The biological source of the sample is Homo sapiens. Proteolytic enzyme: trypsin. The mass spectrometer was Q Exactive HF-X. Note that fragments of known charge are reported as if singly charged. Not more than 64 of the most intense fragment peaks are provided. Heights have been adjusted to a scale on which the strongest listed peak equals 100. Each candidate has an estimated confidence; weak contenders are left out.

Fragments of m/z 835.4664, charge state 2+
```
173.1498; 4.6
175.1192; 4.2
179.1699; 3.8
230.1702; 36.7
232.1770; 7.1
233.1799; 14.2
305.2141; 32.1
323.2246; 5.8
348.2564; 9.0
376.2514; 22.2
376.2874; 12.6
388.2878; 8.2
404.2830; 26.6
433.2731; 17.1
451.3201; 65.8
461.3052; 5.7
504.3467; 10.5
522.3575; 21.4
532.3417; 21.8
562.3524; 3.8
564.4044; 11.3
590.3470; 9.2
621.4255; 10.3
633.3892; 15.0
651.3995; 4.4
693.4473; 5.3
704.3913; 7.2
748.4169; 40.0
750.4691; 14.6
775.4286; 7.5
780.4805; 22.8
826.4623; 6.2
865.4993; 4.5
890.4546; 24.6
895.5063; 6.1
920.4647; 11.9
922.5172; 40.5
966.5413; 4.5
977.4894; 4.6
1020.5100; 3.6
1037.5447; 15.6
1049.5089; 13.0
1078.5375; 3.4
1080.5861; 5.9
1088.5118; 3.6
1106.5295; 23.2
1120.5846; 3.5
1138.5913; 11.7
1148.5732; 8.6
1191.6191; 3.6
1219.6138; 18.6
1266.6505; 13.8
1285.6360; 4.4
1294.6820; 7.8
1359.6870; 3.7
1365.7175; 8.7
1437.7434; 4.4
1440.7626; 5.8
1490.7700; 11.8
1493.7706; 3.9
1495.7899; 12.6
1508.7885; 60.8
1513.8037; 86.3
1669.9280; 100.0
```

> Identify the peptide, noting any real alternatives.
(+304.21)-VGENADSQ(+0.98)IK(+304.21)
ID confidence: near certain, 99%

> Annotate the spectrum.
305.2141 → whole tag
376.2874 → a1
404.2830 → b1
451.3201 → y1
461.3052 → b2
562.3524 → a3
564.4044 → y2
590.3470 → b3
693.4473 → y3
704.3913 → b4
775.4286 → b5
780.4805 → y4
826.4623 → precursor-H2O++
890.4546 → b6
895.5063 → y5
966.5413 → y6
977.4894 → b7
1078.5375 → a8
1080.5861 → y7
1088.5118 → b8-H2O
1106.5295 → b8
1191.6191 → y8-H2O
1219.6138 → b9
1266.6505 → y9
1669.9280 → precursor

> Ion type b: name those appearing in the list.
b1, b2, b3, b4, b5, b6, b7, b8 and b9.

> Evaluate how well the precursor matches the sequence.
By calculation the m/z is 835.4663, which means an error of +0.2 ppm.

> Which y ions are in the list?
y1, y2, y3, y4, y5, y6, y7 and y9.

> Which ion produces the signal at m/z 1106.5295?
m/z 1106.5295 is assigned as b8, that is, the first 8 residues (VGENADSQ), charge 1+.